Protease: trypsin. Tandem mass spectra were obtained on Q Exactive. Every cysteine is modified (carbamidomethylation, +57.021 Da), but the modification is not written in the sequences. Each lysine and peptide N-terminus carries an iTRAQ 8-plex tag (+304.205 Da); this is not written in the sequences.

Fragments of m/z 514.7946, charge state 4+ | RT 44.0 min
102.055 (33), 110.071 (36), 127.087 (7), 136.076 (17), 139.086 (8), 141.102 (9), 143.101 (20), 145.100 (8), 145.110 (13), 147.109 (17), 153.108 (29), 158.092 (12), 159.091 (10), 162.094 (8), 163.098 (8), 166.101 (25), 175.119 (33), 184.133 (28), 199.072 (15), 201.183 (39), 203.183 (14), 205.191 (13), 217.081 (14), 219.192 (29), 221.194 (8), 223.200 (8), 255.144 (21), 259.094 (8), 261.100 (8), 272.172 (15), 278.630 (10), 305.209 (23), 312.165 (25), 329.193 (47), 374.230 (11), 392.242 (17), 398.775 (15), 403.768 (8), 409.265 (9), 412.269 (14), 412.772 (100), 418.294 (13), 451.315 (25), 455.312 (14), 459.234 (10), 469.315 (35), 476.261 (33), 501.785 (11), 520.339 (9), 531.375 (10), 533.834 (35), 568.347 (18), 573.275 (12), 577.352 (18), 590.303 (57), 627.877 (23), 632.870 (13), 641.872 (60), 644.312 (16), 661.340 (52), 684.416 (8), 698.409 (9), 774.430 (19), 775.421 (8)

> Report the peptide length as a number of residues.
Length: 13 residues.

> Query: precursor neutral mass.
The neutral mass is 2055.149 Da, from (m/z − 1.00728) × 4.

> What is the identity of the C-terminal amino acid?
Residue: arginine (R).

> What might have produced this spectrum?
SKLESELANFGPR
P(correct): 99%

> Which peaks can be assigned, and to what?
102.055 is immonium E; 158.092 is y1-NH3; 175.119 is y1; 199.072 is internal ES-H2O; 217.081 is internal ES; 255.144 is y2-NH3; 272.172 is y2; 305.209 is cleaved tag; 312.165 is y3-NH3; 329.193 is y3; 392.242 is b1; 403.768 is b2-H2O++; 412.772 is b2++; 459.234 is y4-NH3; 469.315 is b3++; 476.261 is y4; 533.834 is b4++; 568.347 is b5-H2O++; 573.275 is y5-NH3; 577.352 is b5++; 590.303 is y5; 632.870 is b6-H2O++; 641.872 is b6++; 644.312 is y6-NH3; 661.340 is y6; 698.409 is b7++; 774.430 is y7

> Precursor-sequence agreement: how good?
-3.9 ppm, based on a calculated m/z of 514.7966.

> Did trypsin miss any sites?
Cleavage was missed after K2, for a total of 1.

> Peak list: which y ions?
y1, y2, y3, y4, y5, y6 and y7.